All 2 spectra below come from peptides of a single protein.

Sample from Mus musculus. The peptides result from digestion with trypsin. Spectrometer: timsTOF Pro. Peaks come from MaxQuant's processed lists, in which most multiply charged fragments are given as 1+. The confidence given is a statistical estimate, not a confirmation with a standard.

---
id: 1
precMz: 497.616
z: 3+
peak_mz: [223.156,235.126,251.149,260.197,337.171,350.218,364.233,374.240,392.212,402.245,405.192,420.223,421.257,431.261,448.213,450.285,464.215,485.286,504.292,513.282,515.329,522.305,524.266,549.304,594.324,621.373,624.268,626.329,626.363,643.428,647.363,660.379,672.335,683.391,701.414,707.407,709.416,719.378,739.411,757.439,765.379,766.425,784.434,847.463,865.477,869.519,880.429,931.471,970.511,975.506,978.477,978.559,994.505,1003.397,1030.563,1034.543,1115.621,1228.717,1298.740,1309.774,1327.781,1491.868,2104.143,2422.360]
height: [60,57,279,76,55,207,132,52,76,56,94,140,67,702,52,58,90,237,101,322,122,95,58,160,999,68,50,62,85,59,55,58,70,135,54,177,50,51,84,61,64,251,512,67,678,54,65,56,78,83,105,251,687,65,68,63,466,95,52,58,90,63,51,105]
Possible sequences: {"YVLHIGTIYGNLK": "99%"}
Assignments: 223.156 -> int(LH-CO) | 251.149 -> int(LH) | 260.197 -> y2 | 350.218 -> int(VLH) | 364.233 -> int(LHI) | 374.240 -> y3 | 421.257 -> int(LHIG) | 431.261 -> y4 | 485.286 -> a4 | 513.282 -> b4 | 549.304 -> y10-H2O++ | 594.324 -> y5 | 626.363 -> b5 | 683.391 -> b6 | 707.407 -> y6 | 766.425 -> b7-H2O | 784.434 -> b7 | 847.463 -> y8-H2O | 865.477 -> y8 | 978.559 -> y9 | 1115.621 -> y10 | 1309.774 -> y12-H2O | 1327.781 -> y12

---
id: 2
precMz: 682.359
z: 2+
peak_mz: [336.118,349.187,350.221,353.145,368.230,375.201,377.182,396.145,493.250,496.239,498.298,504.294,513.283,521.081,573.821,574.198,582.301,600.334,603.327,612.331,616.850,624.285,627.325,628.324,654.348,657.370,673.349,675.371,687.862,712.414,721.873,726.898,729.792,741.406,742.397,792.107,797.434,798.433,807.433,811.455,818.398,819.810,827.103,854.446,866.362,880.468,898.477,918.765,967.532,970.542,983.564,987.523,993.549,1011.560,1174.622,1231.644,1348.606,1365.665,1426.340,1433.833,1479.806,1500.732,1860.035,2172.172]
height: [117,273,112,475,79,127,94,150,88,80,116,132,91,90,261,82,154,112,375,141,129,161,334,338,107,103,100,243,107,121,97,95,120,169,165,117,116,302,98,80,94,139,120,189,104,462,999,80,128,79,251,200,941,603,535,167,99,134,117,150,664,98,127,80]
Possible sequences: {"GGYVLHIGTIYGN": "90%"}
Assignments: 336.118 -> y3-NH3 | 349.187 -> a4 | 350.221 -> int(VLH) | 353.145 -> y3 | 377.182 -> b4 | 513.283 -> int(YVLH) | 627.325 -> b6 | 673.349 -> precursor-H2O++ | 797.434 -> b8 | 880.468 -> b9-H2O | 898.477 -> b9 | 983.564 -> a10 | 987.523 -> y9 | 993.549 -> b10-H2O | 1011.560 -> b10 | 1174.622 -> b11 | 1231.644 -> b12

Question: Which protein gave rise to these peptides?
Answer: Alanine--tRNA ligase, cytoplasmic (Aars1, Q8BGQ7).

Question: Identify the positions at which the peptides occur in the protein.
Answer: GGYVLHIGTIYGN (570-582), YVLHIGTIYGNLK (572-584).

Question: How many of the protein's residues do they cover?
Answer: Residue count: 15 covered of 968 total (2%).